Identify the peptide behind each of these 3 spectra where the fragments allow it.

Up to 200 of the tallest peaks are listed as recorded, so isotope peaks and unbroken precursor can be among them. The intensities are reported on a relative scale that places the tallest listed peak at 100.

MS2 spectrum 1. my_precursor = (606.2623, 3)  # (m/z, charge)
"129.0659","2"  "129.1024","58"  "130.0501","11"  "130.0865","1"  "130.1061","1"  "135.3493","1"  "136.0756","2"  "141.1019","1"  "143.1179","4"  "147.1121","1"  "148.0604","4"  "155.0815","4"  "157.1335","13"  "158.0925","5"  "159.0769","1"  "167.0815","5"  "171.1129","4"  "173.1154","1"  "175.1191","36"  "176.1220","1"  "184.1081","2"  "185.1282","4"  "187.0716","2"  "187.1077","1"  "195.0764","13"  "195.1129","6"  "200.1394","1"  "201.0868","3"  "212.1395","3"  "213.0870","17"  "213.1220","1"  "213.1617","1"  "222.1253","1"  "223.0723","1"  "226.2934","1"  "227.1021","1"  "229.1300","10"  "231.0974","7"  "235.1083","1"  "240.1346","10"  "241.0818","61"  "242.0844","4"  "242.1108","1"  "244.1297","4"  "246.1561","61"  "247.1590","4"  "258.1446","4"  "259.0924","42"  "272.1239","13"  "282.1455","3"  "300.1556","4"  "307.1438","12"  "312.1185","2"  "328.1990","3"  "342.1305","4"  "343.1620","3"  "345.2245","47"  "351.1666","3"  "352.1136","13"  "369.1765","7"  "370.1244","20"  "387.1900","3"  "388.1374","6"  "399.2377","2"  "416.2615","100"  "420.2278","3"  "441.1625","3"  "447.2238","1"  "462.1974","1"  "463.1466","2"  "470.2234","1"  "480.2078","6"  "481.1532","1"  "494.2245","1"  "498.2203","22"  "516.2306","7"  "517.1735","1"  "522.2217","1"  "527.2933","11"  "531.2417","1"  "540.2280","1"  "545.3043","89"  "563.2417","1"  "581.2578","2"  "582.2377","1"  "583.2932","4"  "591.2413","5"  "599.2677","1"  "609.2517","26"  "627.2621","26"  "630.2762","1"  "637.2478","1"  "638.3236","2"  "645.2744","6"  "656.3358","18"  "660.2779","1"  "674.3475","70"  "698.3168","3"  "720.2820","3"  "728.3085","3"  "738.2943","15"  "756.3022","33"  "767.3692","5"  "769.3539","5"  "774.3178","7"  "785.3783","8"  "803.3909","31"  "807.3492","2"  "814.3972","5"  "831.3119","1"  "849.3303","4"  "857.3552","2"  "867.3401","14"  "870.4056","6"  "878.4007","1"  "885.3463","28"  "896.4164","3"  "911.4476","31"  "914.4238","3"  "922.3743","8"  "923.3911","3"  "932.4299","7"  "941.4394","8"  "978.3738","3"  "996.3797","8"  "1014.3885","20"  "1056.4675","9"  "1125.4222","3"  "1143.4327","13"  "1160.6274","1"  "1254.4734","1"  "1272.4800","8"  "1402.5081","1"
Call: [Gln->pyro-Glu]-QEEKEEEEEEEAVAR (prob. 0.99)
Mods: cyclisation to pyroglutamate on the N-terminus; Molecular formula: C73H113N19O35; Theoretical neutral mass: 1815.7646 Da; Explained intensity: 75%; Protein: Chromogranin-A (Chga, P26339)
Annotation: y1 = 175.1191, y2 = 246.1561, y3 = 345.2245, y3^2 = 173.1154, y4 = 416.2615, y5 = 545.3043, y6 = 674.3475, y7 = 803.3909, y8 = 932.4299, y9^2 = 531.2417, y11^2 = 660.2779, b2 = 241.0818, b3 = 370.1244, b4 = 498.2203, b5 = 627.2621, b6 = 756.3022, b7 = 885.3463, b8 = 1014.3885, b9 = 1143.4327, b10 = 1272.4800, y1-NH3 = 158.0925, y2-NH3 = 229.1300, y3-NH3 = 328.1990, y4-NH3 = 399.2377, y5-H2O = 527.2933, y6-H2O = 656.3358, y7-H2O = 785.3783, y8-H2O = 914.4238, b2-H2O = 223.0723, b3-H2O = 352.1136, b4-H2O = 480.2078, b5-H2O = 609.2517, b6-H2O = 738.2943, b7-H2O = 867.3401, b8-H2O = 996.3797, b9-H2O = 1125.4222, b10-H2O = 1254.4734, a2 = 213.0870, a3 = 342.1305, a4 = 470.2234, a5 = 599.2677, a6 = 728.3085, a7 = 857.3552, internal AV-CO = 143.1179, internal AV = 171.1129, internal EA = 201.0868, internal EE-CO = 231.0974, internal EK-H2O = 240.1346, internal EK = 258.1446, internal EE = 259.0924, internal EAV-H2O = 282.1455, internal EAV = 300.1556, internal EEK-H2O = 369.1765, internal EEK = 387.1900, internal EEE = 388.1374, internal EEKE = 516.2306, y1+i = 176.1220, b2+i = 242.0844, y2+i = 247.1590

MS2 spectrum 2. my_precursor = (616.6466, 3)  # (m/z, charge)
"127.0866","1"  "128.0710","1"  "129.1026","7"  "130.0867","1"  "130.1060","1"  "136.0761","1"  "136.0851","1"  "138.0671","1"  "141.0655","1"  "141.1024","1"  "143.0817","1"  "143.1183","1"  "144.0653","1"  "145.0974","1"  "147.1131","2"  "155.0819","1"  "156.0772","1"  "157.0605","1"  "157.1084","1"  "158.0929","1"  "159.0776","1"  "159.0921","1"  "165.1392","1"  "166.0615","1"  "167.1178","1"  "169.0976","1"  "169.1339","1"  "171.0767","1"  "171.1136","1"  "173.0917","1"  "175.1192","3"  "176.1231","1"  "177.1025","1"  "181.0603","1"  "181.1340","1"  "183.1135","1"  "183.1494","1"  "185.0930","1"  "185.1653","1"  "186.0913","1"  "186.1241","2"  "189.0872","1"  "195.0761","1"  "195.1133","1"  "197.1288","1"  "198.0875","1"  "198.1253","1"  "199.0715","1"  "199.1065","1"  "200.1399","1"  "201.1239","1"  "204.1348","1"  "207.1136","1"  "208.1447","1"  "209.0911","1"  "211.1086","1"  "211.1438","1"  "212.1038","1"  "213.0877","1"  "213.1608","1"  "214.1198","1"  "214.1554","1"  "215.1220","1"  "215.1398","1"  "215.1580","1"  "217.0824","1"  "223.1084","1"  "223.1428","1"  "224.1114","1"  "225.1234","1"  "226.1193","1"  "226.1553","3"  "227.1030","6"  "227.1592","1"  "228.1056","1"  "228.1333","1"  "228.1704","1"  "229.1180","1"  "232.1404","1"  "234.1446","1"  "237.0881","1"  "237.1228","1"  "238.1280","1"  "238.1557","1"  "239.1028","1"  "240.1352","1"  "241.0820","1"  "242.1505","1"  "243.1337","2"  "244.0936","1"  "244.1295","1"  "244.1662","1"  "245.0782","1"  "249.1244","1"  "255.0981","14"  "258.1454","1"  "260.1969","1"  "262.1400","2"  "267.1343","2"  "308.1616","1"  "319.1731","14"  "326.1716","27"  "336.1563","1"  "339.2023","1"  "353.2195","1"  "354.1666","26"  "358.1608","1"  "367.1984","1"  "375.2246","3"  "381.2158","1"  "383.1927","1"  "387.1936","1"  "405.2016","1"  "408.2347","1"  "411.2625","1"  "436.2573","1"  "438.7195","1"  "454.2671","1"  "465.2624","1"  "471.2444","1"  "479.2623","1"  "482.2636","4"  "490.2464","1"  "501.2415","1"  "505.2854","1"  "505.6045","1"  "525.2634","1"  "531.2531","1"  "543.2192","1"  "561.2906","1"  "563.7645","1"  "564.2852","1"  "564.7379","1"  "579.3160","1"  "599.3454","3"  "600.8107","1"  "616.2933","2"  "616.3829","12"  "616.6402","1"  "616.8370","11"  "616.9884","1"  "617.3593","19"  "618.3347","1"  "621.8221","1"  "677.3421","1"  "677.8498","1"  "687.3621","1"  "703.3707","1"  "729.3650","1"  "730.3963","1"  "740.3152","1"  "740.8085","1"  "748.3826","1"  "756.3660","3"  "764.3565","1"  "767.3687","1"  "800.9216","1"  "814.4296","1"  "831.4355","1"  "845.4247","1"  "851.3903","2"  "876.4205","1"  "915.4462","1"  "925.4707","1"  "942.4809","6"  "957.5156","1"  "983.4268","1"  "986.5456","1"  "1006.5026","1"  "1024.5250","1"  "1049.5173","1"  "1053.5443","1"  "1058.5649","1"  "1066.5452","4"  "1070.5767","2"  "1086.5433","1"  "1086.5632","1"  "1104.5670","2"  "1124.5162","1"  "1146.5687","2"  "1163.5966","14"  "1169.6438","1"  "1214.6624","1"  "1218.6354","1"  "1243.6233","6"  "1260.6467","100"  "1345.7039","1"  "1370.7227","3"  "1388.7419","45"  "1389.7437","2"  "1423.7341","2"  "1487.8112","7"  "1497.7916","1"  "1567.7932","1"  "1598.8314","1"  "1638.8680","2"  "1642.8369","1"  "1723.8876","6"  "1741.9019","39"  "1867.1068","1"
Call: GKTEASIKNFSPYYSR (prob. 0.35); MAVNKVADKM[Oxidation]DHLMTK (prob. 0.10); anything else (prob. 0.55)
Annotation (best match): y1 = 175.1192, b2 = 186.1241, b5^2 = 244.1295, b7 = 687.3621, b8^2 = 408.2347, b9^2 = 465.2624, b11 = 1163.5966, b12 = 1260.6467, b13 = 1423.7341, y1-H2O = 157.1084, y1-NH3 = 158.0929, b2-NH3 = 169.0976, b10-H2O = 1058.5649, b11-NH3 = 1146.5687, b12-NH3 = 1243.6233, b12-H2O^2 = 621.8221, b13-H2O^2 = 703.3707, imm(Y) = 136.0761, y1+i = 176.1231

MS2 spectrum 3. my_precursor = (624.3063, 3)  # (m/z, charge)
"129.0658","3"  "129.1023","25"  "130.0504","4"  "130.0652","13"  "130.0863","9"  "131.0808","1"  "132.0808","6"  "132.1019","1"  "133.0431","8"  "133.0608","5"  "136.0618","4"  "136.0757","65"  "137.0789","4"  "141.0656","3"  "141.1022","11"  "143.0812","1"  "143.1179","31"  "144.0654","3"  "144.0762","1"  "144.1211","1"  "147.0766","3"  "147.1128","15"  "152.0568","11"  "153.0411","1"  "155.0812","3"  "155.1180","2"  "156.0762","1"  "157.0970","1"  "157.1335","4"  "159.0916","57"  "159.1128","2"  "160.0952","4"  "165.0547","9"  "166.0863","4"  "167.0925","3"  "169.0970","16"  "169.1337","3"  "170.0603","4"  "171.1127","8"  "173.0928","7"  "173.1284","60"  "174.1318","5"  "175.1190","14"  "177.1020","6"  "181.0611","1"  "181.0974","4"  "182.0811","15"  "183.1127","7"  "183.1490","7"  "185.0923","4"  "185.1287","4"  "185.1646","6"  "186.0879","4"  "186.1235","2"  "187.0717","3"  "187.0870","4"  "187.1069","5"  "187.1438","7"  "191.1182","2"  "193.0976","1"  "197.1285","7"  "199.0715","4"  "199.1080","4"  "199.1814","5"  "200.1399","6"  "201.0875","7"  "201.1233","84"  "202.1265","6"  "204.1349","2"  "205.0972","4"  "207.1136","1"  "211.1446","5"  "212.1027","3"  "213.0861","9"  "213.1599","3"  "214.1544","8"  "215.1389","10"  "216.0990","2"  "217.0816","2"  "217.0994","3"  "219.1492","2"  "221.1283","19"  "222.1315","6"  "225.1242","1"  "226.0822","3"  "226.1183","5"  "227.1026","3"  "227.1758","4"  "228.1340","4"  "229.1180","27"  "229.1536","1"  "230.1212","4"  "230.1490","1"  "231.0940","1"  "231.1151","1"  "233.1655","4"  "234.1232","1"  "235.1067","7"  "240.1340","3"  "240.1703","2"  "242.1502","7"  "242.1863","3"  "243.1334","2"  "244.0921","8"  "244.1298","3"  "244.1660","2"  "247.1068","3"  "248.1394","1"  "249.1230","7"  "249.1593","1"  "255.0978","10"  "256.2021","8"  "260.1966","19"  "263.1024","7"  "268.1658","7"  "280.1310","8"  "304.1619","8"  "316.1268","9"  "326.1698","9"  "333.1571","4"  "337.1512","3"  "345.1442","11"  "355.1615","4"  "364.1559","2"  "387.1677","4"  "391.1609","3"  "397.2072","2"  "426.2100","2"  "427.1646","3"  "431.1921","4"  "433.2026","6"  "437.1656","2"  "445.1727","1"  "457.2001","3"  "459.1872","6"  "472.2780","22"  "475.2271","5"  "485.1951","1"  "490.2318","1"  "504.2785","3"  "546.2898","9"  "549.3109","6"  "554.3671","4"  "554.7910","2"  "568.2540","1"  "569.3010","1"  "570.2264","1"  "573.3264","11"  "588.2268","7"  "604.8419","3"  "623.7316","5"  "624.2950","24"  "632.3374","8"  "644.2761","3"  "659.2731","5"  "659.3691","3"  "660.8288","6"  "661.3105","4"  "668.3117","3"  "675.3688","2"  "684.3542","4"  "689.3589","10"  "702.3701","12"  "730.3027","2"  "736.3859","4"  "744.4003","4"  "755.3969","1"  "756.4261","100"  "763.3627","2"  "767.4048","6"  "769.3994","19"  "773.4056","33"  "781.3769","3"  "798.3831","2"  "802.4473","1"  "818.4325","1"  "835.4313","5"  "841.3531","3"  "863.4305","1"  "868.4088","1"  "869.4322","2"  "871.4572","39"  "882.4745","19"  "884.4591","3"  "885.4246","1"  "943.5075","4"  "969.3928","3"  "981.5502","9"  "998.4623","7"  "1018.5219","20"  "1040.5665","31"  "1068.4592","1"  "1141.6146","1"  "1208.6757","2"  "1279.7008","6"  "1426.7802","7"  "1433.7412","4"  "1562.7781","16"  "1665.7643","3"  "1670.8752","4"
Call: [Acetyl]-TEWEAATPAVAETPDIK (prob. 0.99)
Mods: acetylation on the N-terminus; Molecular formula: C83H127N19O30; Theoretical neutral mass: 1869.8996 Da; Explained intensity: 19%; Protein: Small ribosomal subunit protein uS7 (Rps5, P97461)
Annotation: y1 = 147.1128, y2 = 260.1966, y4 = 472.2780, y5 = 573.3264, y6 = 702.3701, y7 = 773.4056, y9 = 943.5075, y10 = 1040.5665, y11 = 1141.6146, b1 = 144.0654, b3 = 459.1872, b4 = 588.2268, b5 = 659.2731, b6 = 730.3027, y1-H2O = 129.1023, y1-NH3 = 130.0863, y2-H2O = 242.1863, y6-H2O = 684.3542, y7-H2O = 755.3969, b2-H2O = 255.0978, b4-H2O = 570.2264, a3 = 431.1921, imm(W) = 159.0916, imm(W)+i = 160.0952

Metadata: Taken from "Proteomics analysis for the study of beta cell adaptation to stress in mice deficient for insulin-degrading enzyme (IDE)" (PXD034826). The sample originates from Mus musculus. Protease for the digest: trypsin. Instrument used: timsTOF. Fragment m/z values are singly charged equivalents where a charge could be assigned, and as recorded otherwise.